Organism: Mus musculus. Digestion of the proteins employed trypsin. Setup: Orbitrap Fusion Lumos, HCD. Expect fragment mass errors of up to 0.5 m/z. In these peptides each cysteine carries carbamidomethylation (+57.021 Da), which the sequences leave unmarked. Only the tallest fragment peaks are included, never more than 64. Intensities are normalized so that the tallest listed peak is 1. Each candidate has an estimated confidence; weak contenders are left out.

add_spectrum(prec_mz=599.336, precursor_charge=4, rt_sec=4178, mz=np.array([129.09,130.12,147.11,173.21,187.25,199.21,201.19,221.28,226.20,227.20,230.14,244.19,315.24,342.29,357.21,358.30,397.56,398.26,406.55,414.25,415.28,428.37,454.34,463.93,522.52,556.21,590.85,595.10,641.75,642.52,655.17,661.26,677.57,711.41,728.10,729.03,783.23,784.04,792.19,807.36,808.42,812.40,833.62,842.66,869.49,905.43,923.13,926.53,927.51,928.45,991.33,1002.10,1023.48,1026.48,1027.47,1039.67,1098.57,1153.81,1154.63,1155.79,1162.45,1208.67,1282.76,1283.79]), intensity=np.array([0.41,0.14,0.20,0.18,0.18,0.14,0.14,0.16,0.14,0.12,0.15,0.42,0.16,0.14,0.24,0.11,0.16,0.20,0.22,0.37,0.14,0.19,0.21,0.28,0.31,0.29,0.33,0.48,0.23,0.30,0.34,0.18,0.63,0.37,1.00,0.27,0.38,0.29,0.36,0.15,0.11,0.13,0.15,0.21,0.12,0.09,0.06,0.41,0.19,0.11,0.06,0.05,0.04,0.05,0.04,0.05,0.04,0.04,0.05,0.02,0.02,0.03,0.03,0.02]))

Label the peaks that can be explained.
y1 = 147.11, y3 = 357.21, y4 = 428.37, y8 = 869.49, y9 = 926.53, y9(2+) = 463.93, y10 = 1039.67, y12 = 1282.76, y12(2+) = 641.75, y13(2+) = 677.57, y14(2+) = 728.10, y15(2+) = 792.19, y16(2+) = 842.66, y19(2+) = 991.33, y19(3+) = 661.26, b3 = 315.24, b4 = 414.25, b7 = 711.41, b8 = 812.40, y1-H2O = 129.09, y16-H2O(2+) = 833.62, b10-H2O = 1023.48, parent-H2O(4+) = 595.10, b4 13C = 415.28, y9 13C = 927.51, y12 13C = 1283.79

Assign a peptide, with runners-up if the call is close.
ADKVPSLTQTAENIGAELKAPLK
Conf.: very high, 99%

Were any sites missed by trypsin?
2, on the C-terminal side of K3 and K19.

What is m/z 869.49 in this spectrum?
m/z 869.49 is due to y8, that is, the last 8 residues (AELKAPLK), charge 1+.

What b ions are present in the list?
b3, b4, b7 and b8.